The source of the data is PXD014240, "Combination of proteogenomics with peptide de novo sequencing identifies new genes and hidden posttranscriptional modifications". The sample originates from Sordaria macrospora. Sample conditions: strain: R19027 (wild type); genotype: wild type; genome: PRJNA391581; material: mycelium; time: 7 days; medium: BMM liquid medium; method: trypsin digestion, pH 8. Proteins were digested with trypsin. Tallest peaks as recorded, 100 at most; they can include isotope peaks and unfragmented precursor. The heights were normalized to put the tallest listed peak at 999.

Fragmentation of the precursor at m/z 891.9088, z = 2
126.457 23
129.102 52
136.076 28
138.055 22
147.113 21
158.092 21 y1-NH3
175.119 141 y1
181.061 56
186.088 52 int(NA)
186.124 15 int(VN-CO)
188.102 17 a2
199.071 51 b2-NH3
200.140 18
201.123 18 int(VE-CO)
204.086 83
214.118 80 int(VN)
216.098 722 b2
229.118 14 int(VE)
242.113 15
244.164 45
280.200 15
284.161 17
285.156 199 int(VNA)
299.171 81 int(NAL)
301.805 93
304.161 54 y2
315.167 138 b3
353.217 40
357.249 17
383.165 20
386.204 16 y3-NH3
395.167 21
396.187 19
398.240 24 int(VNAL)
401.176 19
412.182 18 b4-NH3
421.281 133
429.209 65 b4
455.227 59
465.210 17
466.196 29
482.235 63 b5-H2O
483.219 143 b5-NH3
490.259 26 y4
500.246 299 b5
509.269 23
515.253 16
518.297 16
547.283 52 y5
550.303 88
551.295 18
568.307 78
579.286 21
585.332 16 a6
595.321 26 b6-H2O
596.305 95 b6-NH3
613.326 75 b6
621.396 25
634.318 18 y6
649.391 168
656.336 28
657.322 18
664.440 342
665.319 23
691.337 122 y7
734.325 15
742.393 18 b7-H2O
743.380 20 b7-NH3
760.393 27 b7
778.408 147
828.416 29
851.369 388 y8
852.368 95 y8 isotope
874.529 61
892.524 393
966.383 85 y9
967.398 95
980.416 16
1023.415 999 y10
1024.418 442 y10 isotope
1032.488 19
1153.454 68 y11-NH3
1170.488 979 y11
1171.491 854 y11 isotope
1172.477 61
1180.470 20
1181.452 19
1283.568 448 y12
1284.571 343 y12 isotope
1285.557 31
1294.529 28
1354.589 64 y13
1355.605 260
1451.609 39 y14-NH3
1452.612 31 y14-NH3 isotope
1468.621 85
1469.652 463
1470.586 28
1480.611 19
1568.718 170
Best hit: SQVNALFGDC[Carbamidomethyl]GSGSVER, secure
PTMs: carbamidomethylation on C10 | Theoretical neutral mass: 1781.8003 Da | Mass error: +1.6 ppm | Intensity explained: 67% | Protein: Ribonuclease P/MRP protein subunit POP5 (SMACR_04764, A0A8S9A452)